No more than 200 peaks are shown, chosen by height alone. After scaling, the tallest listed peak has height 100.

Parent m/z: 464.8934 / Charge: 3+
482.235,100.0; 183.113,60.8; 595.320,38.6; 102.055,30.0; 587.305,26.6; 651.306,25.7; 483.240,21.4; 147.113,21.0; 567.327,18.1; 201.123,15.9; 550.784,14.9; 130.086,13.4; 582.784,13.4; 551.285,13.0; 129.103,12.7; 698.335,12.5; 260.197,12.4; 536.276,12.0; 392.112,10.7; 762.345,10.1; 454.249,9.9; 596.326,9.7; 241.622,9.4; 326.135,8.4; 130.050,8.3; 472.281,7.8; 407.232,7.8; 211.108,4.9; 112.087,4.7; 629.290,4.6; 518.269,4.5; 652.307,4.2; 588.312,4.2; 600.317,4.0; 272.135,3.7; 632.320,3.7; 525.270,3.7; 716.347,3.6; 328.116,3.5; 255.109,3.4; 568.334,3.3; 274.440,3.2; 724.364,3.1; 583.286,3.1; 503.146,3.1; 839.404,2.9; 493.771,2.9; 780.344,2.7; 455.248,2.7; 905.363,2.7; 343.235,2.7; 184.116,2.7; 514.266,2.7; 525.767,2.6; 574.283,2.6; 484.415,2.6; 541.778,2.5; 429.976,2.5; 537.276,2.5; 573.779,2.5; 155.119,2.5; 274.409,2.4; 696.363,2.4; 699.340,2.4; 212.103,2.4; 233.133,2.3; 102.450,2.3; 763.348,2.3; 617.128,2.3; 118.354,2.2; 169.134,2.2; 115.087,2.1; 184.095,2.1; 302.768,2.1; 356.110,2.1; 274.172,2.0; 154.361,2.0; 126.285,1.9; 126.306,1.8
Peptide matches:
* EVDRLEDEM(+15.99)IK: secure, 99%
Modified residues: oxidation on M9; Elemental formula: C57H97N15O23S; Theoretical neutral mass: 1391.6602 Da; Precursor mass error: -1.3 ppm; Intensity explained: 73%; Cleavages seen: 9 of 10; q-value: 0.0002
Peak identities:
ion	m/z
y1	147.113
y2	260.197
y3	407.232
y4	536.276
y5	651.306
y6	780.344
y8^2	525.270
y9^2	582.784
y10^2	632.320
y1-H2O	129.103
y1-NH3	130.086
y3-CH4SO	343.235
y4-CH4SO	472.281
y4-H2O	518.269
y5-CH4SO	587.305
y6-CH4SO	716.347
y6-H2O	762.345
y9-CH4SO^2	550.784
y9-H2O^2	573.779
y10-CH4SO^2	600.317
b2-H2O	211.108
b3-H2O	326.135
b4-H2O	482.235
b4-H2O^2	241.622
b5-H2O	595.320
b6-H2O	724.364
b7-H2O	839.404
a1	102.055
a2	201.123
internal-DR	272.135
internal-DEM(+15.99)	392.112
internal-DRLE	514.266
R-NH3 immonium	112.087
b4-H2O isotope	483.240
y8^2 isotope	525.767
y4 isotope	537.276
y9-CH4SO^2 isotope	551.285
y9-H2O^2 isotope	574.283
y9^2 isotope	583.286
y5-CH4SO isotope	588.312
b5-H2O isotope	596.326
y5 isotope	652.307
y6-H2O isotope	763.348

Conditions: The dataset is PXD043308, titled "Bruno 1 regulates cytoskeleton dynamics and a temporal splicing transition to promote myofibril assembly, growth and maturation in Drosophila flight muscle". The origin of the sample is Drosophila melanogaster. The sample: material: flight muscle. Proteins were proteolysed with trypsin. These are HCD spectra acquired on Q Exactive HF.